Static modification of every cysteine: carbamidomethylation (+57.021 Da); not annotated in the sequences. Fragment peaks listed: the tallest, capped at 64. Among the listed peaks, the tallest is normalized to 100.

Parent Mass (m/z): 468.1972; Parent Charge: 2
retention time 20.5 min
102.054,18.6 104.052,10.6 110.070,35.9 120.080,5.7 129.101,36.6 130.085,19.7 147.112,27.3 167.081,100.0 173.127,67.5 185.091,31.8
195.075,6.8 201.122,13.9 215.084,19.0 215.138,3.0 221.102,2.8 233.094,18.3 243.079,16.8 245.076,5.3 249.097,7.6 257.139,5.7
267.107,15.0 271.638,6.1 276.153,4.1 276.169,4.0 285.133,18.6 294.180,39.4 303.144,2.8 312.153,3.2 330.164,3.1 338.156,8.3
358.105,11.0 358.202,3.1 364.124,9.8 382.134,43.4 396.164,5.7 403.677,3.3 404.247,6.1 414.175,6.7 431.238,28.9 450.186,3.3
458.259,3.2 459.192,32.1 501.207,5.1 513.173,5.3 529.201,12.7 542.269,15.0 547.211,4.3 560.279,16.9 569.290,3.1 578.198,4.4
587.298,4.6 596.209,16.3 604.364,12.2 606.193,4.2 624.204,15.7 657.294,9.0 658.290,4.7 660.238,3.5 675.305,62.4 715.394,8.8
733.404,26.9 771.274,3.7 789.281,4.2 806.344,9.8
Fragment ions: {"y5": 675.305, "int(DEH)": 382.134, "y2": 294.180, "y1-H2O": 129.101, "immonium H": 110.070, "p-H2O^2+": 459.192, "y3": 431.238, "y1": 147.112, "y1-NH3": 130.085, "int(HF)": 285.133, "a1": 102.054, "a2": 233.094, "y4": 560.279, "b2-H2O": 243.079, "b5-H2O": 624.204, "int(EH)": 267.107, "y4-H2O": 542.269, "int(DEHF)": 529.201, "b3-H2O": 358.105, "immonium M": 104.052, "y6": 806.344, "int(DEH-H2O)": 364.124, "y5-H2O": 657.294, "y5^2+": 338.156, "int(EH-H2O)": 249.097, "int(EHF)": 414.175, "y4-H2O^2+": 271.638, "immonium F": 120.080, "int(EHF-H2O)": 396.164, "int(HF-CO)": 257.139, "int(DE)": 245.076, "int(MDEH)": 513.173, "b6": 789.281, "y2-H2O": 276.169, "b6-H2O": 771.274, "y6^2+": 403.677}
Hits:
1. EMDEHFK 0.99
Elemental formula: C40H58N10O14S
Calculated mass: 934.3855 Da
Error: -6.0 ppm
Explained intensity: 62%
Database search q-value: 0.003
Taxon: Flavobacterium johnsoniae
Precursor neutral mass: 934.380 Da
Termini: one end was not made by the enzyme
Order taken from the database: none

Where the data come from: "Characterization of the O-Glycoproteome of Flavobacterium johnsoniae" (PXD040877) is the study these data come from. The sample was prepared from Flavobacterium johnsoniae UW101. The sample: strain: UW101; material: soluble fraction; extract: SDS-PAGE gel bands, trypsin digest. Enzymatic digestion was performed using trypsin. The measurements were made on Orbitrap Fusion Lumos.